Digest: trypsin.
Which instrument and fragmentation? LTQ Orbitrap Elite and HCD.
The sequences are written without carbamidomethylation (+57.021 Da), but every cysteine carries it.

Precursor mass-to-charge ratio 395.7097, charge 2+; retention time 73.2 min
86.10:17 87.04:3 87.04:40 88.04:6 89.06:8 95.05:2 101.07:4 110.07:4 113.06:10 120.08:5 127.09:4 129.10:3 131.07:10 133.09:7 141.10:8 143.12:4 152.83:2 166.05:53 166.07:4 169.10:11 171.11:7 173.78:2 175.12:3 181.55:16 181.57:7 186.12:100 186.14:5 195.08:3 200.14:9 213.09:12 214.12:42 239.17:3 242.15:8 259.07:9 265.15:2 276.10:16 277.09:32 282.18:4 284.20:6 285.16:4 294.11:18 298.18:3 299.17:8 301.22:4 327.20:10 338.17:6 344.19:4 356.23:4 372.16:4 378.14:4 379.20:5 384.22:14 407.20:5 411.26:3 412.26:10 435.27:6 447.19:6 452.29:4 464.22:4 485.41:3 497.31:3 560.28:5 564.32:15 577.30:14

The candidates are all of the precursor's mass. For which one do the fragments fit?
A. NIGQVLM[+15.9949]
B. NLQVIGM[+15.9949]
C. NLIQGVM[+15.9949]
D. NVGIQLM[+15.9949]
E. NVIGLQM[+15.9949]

E: NVIGLQM[+15.9949]. In terms of matched b and y ions, the counts are 2 for A, 1 for B, 1 for C, 5 for D and 9 for E.

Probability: 0.99
Ion assignments:
186.12,a2
166.05,y1
214.12,b2
277.09,y2-NH3
294.11,y2
86.10,immonium L/I
276.10,y2-H2O
384.22,b4
577.30,y5
412.26,internal IGLQ
327.20,b3
242.15,internal LQ
299.17,internal GLQ
171.11,internal IG
447.19,y4-NH3
284.20,internal IGL
407.20,y3
560.28,y5-NH3
356.23,a4
101.07,immonium Q
464.22,y4
143.12,internal IG-CO
497.31,b5